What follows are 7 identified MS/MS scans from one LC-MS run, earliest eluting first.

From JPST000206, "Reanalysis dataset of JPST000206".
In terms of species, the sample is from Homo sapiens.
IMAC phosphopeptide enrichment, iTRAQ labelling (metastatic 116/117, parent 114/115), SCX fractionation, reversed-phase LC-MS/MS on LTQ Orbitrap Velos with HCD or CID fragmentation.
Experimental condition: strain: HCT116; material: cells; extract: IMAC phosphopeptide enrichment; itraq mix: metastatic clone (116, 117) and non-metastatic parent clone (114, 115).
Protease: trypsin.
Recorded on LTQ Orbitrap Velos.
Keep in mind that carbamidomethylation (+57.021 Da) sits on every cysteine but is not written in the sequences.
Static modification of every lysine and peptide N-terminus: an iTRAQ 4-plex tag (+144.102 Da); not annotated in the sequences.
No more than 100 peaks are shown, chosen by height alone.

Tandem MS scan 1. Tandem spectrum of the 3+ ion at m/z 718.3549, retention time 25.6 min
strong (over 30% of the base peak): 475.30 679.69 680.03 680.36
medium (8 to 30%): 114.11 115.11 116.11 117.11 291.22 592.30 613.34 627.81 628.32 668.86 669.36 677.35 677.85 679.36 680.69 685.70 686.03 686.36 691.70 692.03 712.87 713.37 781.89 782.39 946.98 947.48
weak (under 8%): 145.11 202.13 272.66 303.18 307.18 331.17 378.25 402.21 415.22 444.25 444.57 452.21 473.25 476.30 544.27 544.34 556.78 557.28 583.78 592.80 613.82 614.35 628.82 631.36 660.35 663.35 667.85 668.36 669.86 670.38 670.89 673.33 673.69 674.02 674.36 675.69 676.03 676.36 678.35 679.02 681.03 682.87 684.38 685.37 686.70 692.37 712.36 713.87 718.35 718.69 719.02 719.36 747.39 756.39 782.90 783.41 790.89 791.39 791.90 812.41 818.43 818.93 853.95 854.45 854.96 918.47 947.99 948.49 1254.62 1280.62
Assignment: GEAAAERPGEAAVASS(+79.97)PSK
Confidence in the match: fairly high
Error: +1.1 ppm
Share of listed intensity explained: 43%
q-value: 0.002
Identified fragments: 291.22 y1+ | 378.25 y2+ | 475.30 y3+ | 202.13 b1+ | 331.17 b2+ | 402.21 b3+ | 473.25 b4+ | 673.33 b6+ | 415.22 b7++ | 556.78 b10++ | 592.30 b11++ | 1254.62 b12+ | 627.81 b12++ | 677.35 b13++ | 712.87 b14++ | 756.39 b15++ | 272.66 y4-H3PO4++ | 631.36 y5-H3PO4+ | 812.41 b7-NH3+ | 583.78 b11-NH3++ | 790.89 b16-H3PO4++ | 303.18 a2+ | 685.70 prec-H3PO4+++ | 718.35 prec+++ | 145.11 tag ion | 114.11 reporter | 115.11 reporter | 116.11 reporter | 117.11 reporter | 476.30 y3+ iso1 | 557.28 b10++ iso1 | 592.80 b11++ iso1 | 628.32 b12++ iso1 | 628.82 b12++ iso2 | 677.85 b13++ iso1 | 678.35 b13++ iso2 | 686.03 prec-H3PO4+++ iso1 | 686.36 prec-H3PO4+++ iso2 | 686.70 prec-H3PO4+++ iso3 | 713.37 b14++ iso1 | 713.87 b14++ iso2 | 718.69 prec+++ iso1 | 719.02 prec+++ iso2 | 719.36 prec+++ iso3 | 791.39 b16-H3PO4++ iso1 | 791.90 b16-H3PO4++ iso2

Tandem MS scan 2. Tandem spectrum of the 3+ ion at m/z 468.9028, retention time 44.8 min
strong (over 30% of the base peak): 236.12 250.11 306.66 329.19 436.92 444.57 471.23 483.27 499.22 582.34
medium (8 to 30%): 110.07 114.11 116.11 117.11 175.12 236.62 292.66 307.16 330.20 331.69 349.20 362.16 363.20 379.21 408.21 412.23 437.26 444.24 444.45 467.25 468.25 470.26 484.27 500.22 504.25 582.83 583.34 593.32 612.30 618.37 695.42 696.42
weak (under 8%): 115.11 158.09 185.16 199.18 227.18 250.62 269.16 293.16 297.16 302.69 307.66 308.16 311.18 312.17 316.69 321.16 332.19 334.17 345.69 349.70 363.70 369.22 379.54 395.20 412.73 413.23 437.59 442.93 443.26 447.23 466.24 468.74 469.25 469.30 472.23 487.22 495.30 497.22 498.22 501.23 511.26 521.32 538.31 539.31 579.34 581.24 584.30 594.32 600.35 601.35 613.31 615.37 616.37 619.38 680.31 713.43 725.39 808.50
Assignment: GCHLLVAT(+79.97)PGR
Confidence in the match: high
Error: -0.1 ppm
Share of listed intensity explained: 58%
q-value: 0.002
Identified fragments: 175.12 y1+ | 329.19 y3+ | 581.24 y5+ | 680.31 y6+ | 362.16 b2+ | 499.22 b3+ | 250.11 b3++ | 612.30 b4+ | 306.66 b4++ | 725.39 b5+ | 363.20 b5++ | 158.09 y1-NH3+ | 311.18 y3-H2O+ | 312.17 y3-NH3+ | 412.23 y4-H3PO4+ | 483.27 y5-H3PO4+ | 582.34 y6-H3PO4+ | 695.42 y7-H3PO4+ | 808.50 y8-H3PO4+ | 334.17 a2+ | 471.23 a3+ | 584.30 a4+ | 199.18 LL-CO internal | 227.18 LL internal | 110.07 imm(H) | 114.11 reporter | 115.11 reporter | 116.11 reporter | 117.11 reporter | 250.62 b3++ iso1 | 307.16 b4++ iso1 | 307.66 b4++ iso2 | 308.16 b4++ iso3 | 330.20 y3+ iso1 | 363.70 b5++ iso1 | 413.23 y4-H3PO4+ iso1 | 472.23 a3+ iso1 | 484.27 y5-H3PO4+ iso1 | 500.22 b3+ iso1 | 501.23 b3+ iso2 | 583.34 y6-H3PO4+ iso1 | 613.31 b4+ iso1 | 696.42 y7-H3PO4+ iso1

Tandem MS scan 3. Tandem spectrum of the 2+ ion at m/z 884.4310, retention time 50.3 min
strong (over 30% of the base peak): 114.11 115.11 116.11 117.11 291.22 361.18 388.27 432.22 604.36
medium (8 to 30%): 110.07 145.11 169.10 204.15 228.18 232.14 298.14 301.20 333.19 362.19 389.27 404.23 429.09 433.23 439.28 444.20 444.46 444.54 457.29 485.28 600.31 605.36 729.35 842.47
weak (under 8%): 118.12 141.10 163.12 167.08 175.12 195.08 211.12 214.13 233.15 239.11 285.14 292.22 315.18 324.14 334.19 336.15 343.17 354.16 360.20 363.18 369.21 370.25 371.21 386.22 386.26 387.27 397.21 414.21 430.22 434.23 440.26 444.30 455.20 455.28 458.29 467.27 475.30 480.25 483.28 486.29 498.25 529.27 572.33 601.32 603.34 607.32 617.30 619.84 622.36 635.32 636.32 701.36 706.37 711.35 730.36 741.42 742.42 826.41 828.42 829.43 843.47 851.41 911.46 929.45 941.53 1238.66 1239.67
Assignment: SEAPAEVTHFS(+79.97)PK
Confidence in the match: high
Error: -0.5 ppm
Share of listed intensity explained: 82%
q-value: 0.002
Identified fragments: 291.22 y1+ | 388.27 y2+ | 232.14 b1+ | 361.18 b2+ | 432.22 b3+ | 529.27 b4+ | 600.31 b5+ | 729.35 b6+ | 828.42 b7+ | 370.25 y2-H2O+ | 457.29 y3-H3PO4+ | 604.36 y4-H3PO4+ | 741.42 y5-H3PO4+ | 842.47 y6-H3PO4+ | 941.53 y7-H3PO4+ | 1238.66 y10-H3PO4+ | 619.84 y10-H3PO4++ | 343.17 b2-H2O+ | 414.21 b3-H2O+ | 711.35 b6-H2O+ | 911.46 b8-H2O+ | 204.15 a1+ | 333.19 a2+ | 404.23 a3+ | 701.36 a6+ | 141.10 AP-CO internal | 169.10 AP internal | 211.12 TH-CO internal | 239.11 TH internal | 285.14 HF internal | 298.14 EAP internal | 397.21 PAEV internal | 498.25 PAEVT internal | 635.32 PAEVTH internal | 110.07 imm(H) | 145.11 tag ion | 114.11 reporter | 115.11 reporter | 116.11 reporter | 117.11 reporter | 118.12 reporter iso1 | 233.15 b1+ iso1 | 292.22 y1+ iso1 | 334.19 a2+ iso1 | 362.19 b2+ iso1 | 389.27 y2+ iso1 | 433.23 b3+ iso1 | 434.23 b3+ iso2 | 458.29 y3-H3PO4+ iso1 | 601.32 b5+ iso1 | 605.36 y4-H3PO4+ iso1 | 636.32 PAEVTH internal iso1 | 730.36 b6+ iso1 | 742.42 y5-H3PO4+ iso1 | 829.43 b7+ iso1 | 843.47 y6-H3PO4+ iso1 | 1239.67 y10-H3PO4+ iso1

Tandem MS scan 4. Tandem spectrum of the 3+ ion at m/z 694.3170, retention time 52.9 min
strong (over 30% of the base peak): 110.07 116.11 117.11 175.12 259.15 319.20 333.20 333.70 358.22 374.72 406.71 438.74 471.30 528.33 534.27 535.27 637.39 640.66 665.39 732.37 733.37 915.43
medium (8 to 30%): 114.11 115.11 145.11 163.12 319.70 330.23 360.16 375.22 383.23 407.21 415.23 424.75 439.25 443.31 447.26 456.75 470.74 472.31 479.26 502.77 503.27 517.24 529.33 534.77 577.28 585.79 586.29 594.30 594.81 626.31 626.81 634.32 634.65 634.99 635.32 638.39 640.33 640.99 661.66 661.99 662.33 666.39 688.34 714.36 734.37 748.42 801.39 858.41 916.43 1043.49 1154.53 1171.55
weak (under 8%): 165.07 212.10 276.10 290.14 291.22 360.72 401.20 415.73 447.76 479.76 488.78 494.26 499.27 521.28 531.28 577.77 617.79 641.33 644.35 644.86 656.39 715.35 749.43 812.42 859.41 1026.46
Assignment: NVLGHM(+15.99)QQGGS(+79.97)PTPFDR
Confidence in the match: high
Error: -1.3 ppm
Share of listed intensity explained: 67%
Identified fragments: 175.12 y1+ | 290.14 y2+ | 534.27 y4+ | 732.37 y6+ | 259.15 b1+ | 358.22 b2+ | 471.30 b3+ | 528.33 b4+ | 665.39 b5+ | 333.20 b5++ | 812.42 b6+ | 406.71 b6++ | 470.74 b7++ | 517.24 y4-NH3+ | 714.36 y6-H2O+ | 801.39 y7-H3PO4+ | 401.20 y7-H3PO4++ | 858.41 y8-H3PO4+ | 915.43 y9-H3PO4+ | 1043.49 y10-H3PO4+ | 1171.55 y11-H3PO4+ | 748.42 b6-CH4SO+ | 626.31 b11-H3PO4++ | 330.23 a2+ | 443.31 a3+ | 637.39 a5+ | 661.66 prec-H3PO4+++ | 276.10 M(+15.99)Q internal | 360.16 PFD internal | 110.07 imm(H) | 145.11 tag ion | 114.11 reporter | 115.11 reporter | 116.11 reporter | 117.11 reporter | 333.70 b5++ iso1 | 407.21 b6++ iso1 | 472.31 b3+ iso1 | 529.33 b4+ iso1 | 535.27 y4+ iso1 | 626.81 b11-H3PO4++ iso1 | 638.39 a5+ iso1 | 661.99 prec-H3PO4+++ iso1 | 662.33 prec-H3PO4+++ iso2 | 666.39 b5+ iso1 | 715.35 y6-H2O+ iso1 | 733.37 y6+ iso1 | 734.37 y6+ iso2 | 749.43 b6-CH4SO+ iso1 | 859.41 y8-H3PO4+ iso1 | 916.43 y9-H3PO4+ iso1

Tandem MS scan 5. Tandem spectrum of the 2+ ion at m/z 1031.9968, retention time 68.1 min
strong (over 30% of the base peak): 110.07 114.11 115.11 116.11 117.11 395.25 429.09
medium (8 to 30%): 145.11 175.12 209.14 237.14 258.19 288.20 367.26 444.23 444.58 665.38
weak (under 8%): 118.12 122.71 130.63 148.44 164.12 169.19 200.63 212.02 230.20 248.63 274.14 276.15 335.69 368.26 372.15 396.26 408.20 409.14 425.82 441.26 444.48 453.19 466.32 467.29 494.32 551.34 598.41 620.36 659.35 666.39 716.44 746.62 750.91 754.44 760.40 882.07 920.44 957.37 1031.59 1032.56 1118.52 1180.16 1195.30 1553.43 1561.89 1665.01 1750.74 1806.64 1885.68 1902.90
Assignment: LHVGNIS(+79.97)PTCTNQELR
Confidence in the match: high
Error: +0.1 ppm
Share of listed intensity explained: 74%
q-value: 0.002
Identified fragments: 175.12 y1+ | 288.20 y2+ | 659.35 y5+ | 760.40 y6+ | 920.44 y7+ | 1118.52 y9+ | 258.19 b1+ | 395.25 b2+ | 494.32 b3+ | 551.34 b4+ | 665.38 b5+ | 230.20 a1+ | 367.26 a2+ | 466.32 a3+ | 209.14 HV-CO internal | 237.14 HV internal | 372.15 NQE internal | 408.20 HVGN internal | 110.07 imm(H) | 145.11 tag ion | 114.11 reporter | 115.11 reporter | 116.11 reporter | 117.11 reporter | 118.12 reporter iso1 | 396.26 b2+ iso1 | 666.39 b5+ iso1

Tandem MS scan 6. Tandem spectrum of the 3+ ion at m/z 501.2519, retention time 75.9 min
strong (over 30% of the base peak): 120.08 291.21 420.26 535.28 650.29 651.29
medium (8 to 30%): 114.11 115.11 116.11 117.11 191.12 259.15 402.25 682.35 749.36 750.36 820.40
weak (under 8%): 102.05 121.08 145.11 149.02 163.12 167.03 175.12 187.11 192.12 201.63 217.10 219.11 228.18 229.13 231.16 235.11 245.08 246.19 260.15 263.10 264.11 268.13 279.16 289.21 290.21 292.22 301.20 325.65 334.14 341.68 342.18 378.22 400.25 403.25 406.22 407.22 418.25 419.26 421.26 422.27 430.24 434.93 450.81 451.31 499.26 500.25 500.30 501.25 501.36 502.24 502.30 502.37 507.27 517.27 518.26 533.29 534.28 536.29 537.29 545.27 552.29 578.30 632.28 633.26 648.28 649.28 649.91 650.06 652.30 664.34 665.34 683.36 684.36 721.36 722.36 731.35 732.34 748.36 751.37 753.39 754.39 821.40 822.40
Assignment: NFEDVAFDEK
Confidence in the match: high
Error: -0.1 ppm
Share of listed intensity explained: 92%
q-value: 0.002
Identified fragments: 291.21 y1+ | 420.26 y2+ | 535.28 y3+ | 682.35 y4+ | 341.68 y4++ | 753.39 y5+ | 259.15 b1+ | 406.22 b2+ | 650.29 b4+ | 749.36 b5+ | 820.40 b6+ | 402.25 y2-H2O+ | 201.63 y2-H2O++ | 517.27 y3-H2O+ | 518.26 y3-NH3+ | 664.34 y4-H2O+ | 632.28 b4-H2O+ | 633.26 b4-NH3+ | 731.35 b5-H2O+ | 231.16 a1+ | 378.22 a2+ | 507.27 a3+ | 721.36 a5+ | 501.25 prec+++ | 751.37 prec++ | 191.12 AF-CO internal | 219.11 AF internal | 235.11 FD-CO internal | 245.08 ED internal | 263.10 FD internal | 334.14 AFD internal | 102.05 imm(E) | 120.08 imm(F) | 145.11 tag ion | 114.11 reporter | 115.11 reporter | 116.11 reporter | 117.11 reporter | 121.08 imm(F) iso1 | 192.12 AF-CO internal iso1 | 260.15 b1+ iso1 | 264.11 FD internal iso1 | 292.22 y1+ iso1 | 342.18 y4++ iso1 | 403.25 y2-H2O+ iso1 | 407.22 b2+ iso1 | 421.26 y2+ iso1 | 422.27 y2+ iso2 | 536.29 y3+ iso1 | 537.29 y3+ iso2 | 651.29 b4+ iso1 | 652.30 b4+ iso2 | 665.34 y4-H2O+ iso1 | 683.36 y4+ iso1 | 684.36 y4+ iso2 | 722.36 a5+ iso1 | 750.36 b5+ iso1 | 754.39 y5+ iso1 | 821.40 b6+ iso1 | 822.40 b6+ iso2

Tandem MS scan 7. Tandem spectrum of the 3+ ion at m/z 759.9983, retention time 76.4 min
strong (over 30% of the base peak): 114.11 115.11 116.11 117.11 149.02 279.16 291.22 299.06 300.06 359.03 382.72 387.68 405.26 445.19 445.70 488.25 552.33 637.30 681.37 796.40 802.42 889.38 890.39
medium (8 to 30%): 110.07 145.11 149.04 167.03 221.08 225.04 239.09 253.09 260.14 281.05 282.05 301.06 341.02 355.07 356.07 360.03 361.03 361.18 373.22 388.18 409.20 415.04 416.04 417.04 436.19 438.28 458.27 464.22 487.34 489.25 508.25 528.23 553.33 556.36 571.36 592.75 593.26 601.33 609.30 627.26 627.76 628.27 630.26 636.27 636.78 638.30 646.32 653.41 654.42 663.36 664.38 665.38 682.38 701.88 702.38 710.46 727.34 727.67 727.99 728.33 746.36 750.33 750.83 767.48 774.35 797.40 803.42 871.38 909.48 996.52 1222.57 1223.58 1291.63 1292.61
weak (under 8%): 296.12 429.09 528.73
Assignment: DTFEHDPS(+79.97)ESIDEFNK
Confidence in the match: high
Error: +0.5 ppm
Share of listed intensity explained: 52%
Identified fragments: 291.22 y1+ | 405.26 y2+ | 552.33 y3+ | 681.37 y4+ | 796.40 y5+ | 909.48 y6+ | 996.52 y7+ | 260.14 b1+ | 361.18 b2+ | 508.25 b3+ | 637.30 b4+ | 774.35 b5+ | 387.68 b5++ | 889.38 b6+ | 445.19 b6++ | 663.36 y4-H2O+ | 1291.63 y10-H3PO4+ | 646.32 y10-H3PO4++ | 871.38 b6-H2O+ | 436.19 b6-H2O++ | 528.23 b8-H3PO4++ | 592.75 b9-H3PO4++ | 636.27 b10-H3PO4++ | 750.33 b12-H3PO4++ | 609.30 a4+ | 746.36 a5+ | 727.34 prec-H3PO4+++ | 110.07 imm(H) | 145.11 tag ion | 114.11 reporter | 115.11 reporter | 116.11 reporter | 117.11 reporter | 388.18 b5++ iso1 | 445.70 b6++ iso1 | 528.73 b8-H3PO4++ iso1 | 553.33 y3+ iso1 | 593.26 b9-H3PO4++ iso1 | 636.78 b10-H3PO4++ iso1 | 638.30 b4+ iso1 | 682.38 y4+ iso1 | 727.67 prec-H3PO4+++ iso1 | 750.83 b12-H3PO4++ iso1 | 797.40 y5+ iso1 | 890.39 b6+ iso1